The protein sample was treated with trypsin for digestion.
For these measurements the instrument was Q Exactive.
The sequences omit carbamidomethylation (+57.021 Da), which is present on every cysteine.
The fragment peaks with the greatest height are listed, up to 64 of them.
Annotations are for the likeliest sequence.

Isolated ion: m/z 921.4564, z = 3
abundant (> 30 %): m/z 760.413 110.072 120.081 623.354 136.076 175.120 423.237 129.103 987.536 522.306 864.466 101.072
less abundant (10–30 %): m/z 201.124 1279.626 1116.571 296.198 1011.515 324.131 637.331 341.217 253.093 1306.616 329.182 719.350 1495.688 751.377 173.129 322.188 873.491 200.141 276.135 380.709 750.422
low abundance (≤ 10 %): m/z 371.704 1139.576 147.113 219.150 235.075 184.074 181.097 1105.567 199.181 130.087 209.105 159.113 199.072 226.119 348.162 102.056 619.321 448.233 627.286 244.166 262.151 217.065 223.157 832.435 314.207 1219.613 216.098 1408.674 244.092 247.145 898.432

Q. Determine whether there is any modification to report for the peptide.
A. No, nothing to report.

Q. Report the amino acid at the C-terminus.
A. Arginine [R].

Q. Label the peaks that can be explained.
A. 175.120 [y1], 322.188 [y2], 423.237 [y3], 623.354 [y5], 760.413 [y6], 380.709 [y6++], 873.491 [y7], 987.536 [y8], 1116.571 [y9], 1279.626 [y10], 1408.674 [y11], 1495.688 [y12], 201.124 [b2], 314.207 [b3], 522.306 [b5], 637.331 [b6], 750.422 [b7], 864.466 [b8], 1011.515 [b9], 1139.576 [b10], 371.704 [y6-H2O++], 296.198 [b3-H2O], 619.321 [b6-H2O], 173.129 [a2], 209.105 [int(AH)], 216.098 [int(QS)], 244.092 [int(EN)], 253.093 [int(HD)], 276.135 [int(FQ)], 324.131 [int(AHD)], 101.072 [immonium Q], 102.056 [immonium E], 110.072 [immonium H], 120.081 [immonium F], 136.076 [immonium Y]

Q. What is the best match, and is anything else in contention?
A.
1. ISIAHDLNFQQSEYENIHTVTFR (0.99)

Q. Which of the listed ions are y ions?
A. y1, y2, y3, y5, y6, y7, y8, y9, y10, y11 and y12.

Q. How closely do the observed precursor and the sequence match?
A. Against the calculated m/z of 921.4559, the error is +0.5 ppm.